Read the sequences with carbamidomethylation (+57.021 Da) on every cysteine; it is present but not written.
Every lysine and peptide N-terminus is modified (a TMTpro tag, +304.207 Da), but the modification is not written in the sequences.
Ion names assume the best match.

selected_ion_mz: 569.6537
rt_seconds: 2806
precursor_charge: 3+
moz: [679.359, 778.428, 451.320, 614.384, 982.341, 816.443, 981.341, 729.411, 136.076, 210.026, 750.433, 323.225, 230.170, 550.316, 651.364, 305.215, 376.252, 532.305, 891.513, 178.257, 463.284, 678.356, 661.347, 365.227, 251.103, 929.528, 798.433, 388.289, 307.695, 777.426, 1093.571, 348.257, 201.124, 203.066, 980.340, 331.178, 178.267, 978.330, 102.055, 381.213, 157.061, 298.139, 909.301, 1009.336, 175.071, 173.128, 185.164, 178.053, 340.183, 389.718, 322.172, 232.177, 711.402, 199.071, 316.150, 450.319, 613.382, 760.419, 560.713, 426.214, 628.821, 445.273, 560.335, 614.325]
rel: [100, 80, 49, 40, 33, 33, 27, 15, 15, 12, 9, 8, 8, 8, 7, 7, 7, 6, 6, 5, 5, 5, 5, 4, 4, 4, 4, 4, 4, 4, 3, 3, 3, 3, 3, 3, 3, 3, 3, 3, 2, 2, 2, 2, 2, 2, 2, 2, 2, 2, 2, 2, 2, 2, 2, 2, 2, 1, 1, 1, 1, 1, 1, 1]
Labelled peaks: 679.359 is b4, 778.428 is b5, 451.320 is y1, 614.384 is y2, 816.443 is y4, 729.411 is y3, 136.076 is immonium Y, 750.433 is a5, 550.316 is b3, 651.364 is a4, 305.215 is intact tag, 376.252 is b1, 532.305 is b3-H2O, 891.513 is b6, 463.284 is b2, 661.347 is b4-H2O, 929.528 is y5, 798.433 is y4-H2O, 307.695 is y2++, 1093.571 is b8, 348.257 is a1, 201.124 is int(IS), 203.066 is int(SD), 102.055 is immonium E, 157.061 is int(SS-H2O), 298.139 is int(SEV-H2O), 175.071 is int(SS), 173.128 is int(IS-CO), 711.402 is y3-H2O, 316.150 is int(SEV), 760.419 is b5-H2O, 445.273 is b2-H2O, 614.325 is y8-NH3++
Call: ASSEVISDYK
Confidence: 99%
Modifications: only the fixed ones
Molecular formula: C63[13C]14H125N13[15N]4O25
Monoisotopic mass: 1705.9384 Da
Mass error: +0.5 ppm
Matched intensity: 74%
Bond coverage: 9 of 9
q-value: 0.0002
From protein: Nebulin-related-anchoring protein (Nrap, Q80XB4)
Order not shown by the fragments: none

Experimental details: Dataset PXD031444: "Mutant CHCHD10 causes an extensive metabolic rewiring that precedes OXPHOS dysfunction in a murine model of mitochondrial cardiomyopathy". Species sampled: Mus musculus. Sample details: material: heart. Digestion was done with trypsin. The measurements used Orbitrap Fusion Lumos as the mass spectrometer and HCD for fragmentation.